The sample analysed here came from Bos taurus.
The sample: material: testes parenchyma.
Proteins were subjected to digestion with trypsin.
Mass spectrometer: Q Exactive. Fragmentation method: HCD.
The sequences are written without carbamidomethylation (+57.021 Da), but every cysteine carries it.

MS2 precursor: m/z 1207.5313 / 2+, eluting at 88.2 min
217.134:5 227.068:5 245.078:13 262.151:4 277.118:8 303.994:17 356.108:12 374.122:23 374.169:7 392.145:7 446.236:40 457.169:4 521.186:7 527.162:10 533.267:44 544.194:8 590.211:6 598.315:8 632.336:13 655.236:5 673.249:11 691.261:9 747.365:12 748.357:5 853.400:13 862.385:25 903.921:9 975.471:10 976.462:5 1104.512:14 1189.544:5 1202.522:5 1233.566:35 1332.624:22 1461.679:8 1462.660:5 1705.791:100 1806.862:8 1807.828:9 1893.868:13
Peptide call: EDEFSTPFEVEEIDDVSPSSR - 99%
Calculated monoisotopic mass: 2413.0445 Da | Matched intensity: 82% | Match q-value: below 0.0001 | Source protein: Synemin (SYNM, E1BIS6) | Observed mass: 2413.048 Da | Residues whose order the peaks leave open: E1-D2, P7-F8, P18-S19, S20-R21
Peak identities:
217.134 5 unassigned
227.068 5 b2-H2O
245.078 13 b2
262.151 4 y2
277.118 8 int. EF
303.994 17 unassigned
356.108 12 b3-H2O
374.122 23 b3
374.169 7 int. PFE
392.145 7 int. DEF
446.236 40 y4
457.169 4 unassigned
521.186 7 b4
527.162 10 unassigned
533.267 44 y5
544.194 8 unassigned
590.211 6 b5-H2O
598.315 8 unassigned
632.336 13 y6
655.236 5 unassigned
673.249 11 unassigned
691.261 9 b6-H2O
747.365 12 y7
748.357 5 unassigned
853.400 13 y15²⁺
862.385 25 y8
903.921 9 y16²⁺
975.471 10 y9
976.462 5 unassigned
1104.512 14 y10
1189.544 5 unassigned
1202.522 5 unassigned
1233.566 35 y11
1332.624 22 y12
1461.679 8 y13
1462.660 5 unassigned
1705.791 100 y15
1806.862 8 y16
1807.828 9 unassigned
1893.868 13 y17